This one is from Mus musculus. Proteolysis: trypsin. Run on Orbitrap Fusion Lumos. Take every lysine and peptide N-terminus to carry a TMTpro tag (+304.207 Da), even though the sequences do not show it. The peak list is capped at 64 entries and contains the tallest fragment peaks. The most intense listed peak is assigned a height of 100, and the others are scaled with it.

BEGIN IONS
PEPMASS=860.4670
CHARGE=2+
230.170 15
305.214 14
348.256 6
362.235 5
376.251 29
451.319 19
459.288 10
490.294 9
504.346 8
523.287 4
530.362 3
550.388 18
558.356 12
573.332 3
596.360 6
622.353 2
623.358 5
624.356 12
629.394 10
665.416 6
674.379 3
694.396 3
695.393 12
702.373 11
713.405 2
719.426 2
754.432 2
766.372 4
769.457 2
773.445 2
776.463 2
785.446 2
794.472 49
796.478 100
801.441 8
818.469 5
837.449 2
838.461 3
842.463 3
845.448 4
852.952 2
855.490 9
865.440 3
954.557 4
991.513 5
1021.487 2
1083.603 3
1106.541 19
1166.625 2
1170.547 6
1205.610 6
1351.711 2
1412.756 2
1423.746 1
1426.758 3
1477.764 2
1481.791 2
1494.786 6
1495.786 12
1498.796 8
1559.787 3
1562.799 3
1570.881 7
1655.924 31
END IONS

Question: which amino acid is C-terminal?
It is lysine (K).

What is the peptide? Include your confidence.
1. GQM[+15.9949]EVW[+3.9949]DVK: 90%

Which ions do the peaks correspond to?
451.319	y1
1106.541	b7-CH4SO
550.388	y2
305.214	intact tag
702.373	b4-CH4SO
490.294	b2
855.490	y4
801.441	b5-CH4SO
1205.610	b8-CH4SO
665.416	y3
1170.547	b7
362.235	b1
991.513	b6-CH4SO
766.372	b4
954.557	y5
573.332	b3-CH4SO
838.461	y4-NH3
865.440	b5
1083.603	y6
837.449	a5

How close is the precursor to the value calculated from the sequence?
The expected m/z is 860.4652, making the error +2.1 ppm.

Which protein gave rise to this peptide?
Eukaryotic translation initiation factor 2A (Eif2a, Q8BJW6), residues 339 to 347.

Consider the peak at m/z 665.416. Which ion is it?
Assignment for m/z 665.416: y3, i.e. the last 3 residues (DVK), charge 1+.